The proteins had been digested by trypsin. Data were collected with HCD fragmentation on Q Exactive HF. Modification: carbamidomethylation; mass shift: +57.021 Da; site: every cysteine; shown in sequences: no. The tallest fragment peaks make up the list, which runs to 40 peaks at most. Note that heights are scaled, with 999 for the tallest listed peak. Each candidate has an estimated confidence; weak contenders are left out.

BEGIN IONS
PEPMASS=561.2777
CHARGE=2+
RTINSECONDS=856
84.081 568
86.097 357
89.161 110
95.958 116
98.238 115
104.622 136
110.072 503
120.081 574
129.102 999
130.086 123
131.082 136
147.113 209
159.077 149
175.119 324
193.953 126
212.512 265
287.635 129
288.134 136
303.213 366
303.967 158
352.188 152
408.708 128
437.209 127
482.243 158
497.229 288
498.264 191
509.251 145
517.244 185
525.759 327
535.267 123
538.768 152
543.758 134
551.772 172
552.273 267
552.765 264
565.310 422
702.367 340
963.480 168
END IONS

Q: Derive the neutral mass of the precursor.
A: 1120.541 Da. Working: subtract the proton mass 1.00728 from the m/z, then multiply by 2.

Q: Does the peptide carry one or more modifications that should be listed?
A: No, none to report.

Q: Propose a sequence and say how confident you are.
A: ASFNHFDRK (prob. 0.99)

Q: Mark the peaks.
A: {"129.102": "y1-H2O", "120.081": "immonium F", "84.081": "immonium K-NH3", "110.072": "immonium H", "565.310": "y4", "303.213": "y2", "702.367": "y5", "525.759": "y8 2+", "552.273": "precursor-H2O 2+", "552.765": "precursor-NH3 2+", "147.113": "y1", "517.244": "y8-NH3 2+", "963.480": "y7", "482.243": "y7 2+", "159.077": "b2", "288.134": "b3-H2O", "131.082": "a2", "408.708": "y6 2+", "130.086": "y1-NH3"}

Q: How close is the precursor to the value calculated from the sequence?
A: Expected m/z 561.2780; deviation -0.5 ppm.